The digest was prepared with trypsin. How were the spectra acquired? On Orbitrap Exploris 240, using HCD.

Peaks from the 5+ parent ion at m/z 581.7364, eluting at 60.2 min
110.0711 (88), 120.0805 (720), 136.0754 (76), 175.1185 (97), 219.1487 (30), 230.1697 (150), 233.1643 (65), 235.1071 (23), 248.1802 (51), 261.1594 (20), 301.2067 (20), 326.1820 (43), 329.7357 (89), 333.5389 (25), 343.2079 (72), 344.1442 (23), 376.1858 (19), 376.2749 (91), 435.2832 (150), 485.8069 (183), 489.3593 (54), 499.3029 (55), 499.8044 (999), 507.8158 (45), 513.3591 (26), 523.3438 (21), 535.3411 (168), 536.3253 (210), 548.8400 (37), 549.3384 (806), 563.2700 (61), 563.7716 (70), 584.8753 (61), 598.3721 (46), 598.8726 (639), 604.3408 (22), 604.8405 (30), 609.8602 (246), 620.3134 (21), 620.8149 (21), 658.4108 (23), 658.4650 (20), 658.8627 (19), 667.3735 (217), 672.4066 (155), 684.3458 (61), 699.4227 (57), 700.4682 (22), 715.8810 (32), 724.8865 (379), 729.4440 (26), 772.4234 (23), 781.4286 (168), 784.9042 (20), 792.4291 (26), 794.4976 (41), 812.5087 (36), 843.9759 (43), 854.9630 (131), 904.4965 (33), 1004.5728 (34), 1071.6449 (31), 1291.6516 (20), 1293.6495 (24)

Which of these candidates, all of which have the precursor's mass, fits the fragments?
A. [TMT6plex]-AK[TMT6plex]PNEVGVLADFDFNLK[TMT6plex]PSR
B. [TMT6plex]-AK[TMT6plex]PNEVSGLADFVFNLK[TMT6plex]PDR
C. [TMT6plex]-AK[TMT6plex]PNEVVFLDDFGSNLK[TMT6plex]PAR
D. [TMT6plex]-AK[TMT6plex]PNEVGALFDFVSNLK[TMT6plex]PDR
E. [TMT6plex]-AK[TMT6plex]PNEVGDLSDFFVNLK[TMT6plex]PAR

Selected: C, [TMT6plex]-AK[TMT6plex]PNEVVFLDDFGSNLK[TMT6plex]PAR.

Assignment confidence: firm, 99%
Peak labels:
120.08: immonium F
175.12: y1
230.17: intact tag
233.16: int. FL-CO
261.16: int. FL
301.21: b1
326.18: y3-NH3
329.74: b2^2
343.21: y3
344.14: int. LDD
376.19: int. FLD
435.28: b4^2
499.30: y7-NH3^2
499.80: b5^2
507.82: y7^2
536.33: y8^2
549.34: b6^2
598.87: b7^2
609.86: y9^2
658.47: b2
658.86: y10-NH3^2
667.37: y10^2
672.41: b8^2
700.47: y4
715.88: y11-H2O^2
724.89: y11^2
772.42: y12-H2O^2
781.43: y12^2
843.98: b11^2
854.96: y13^2
904.50: y14^2
1071.64: y8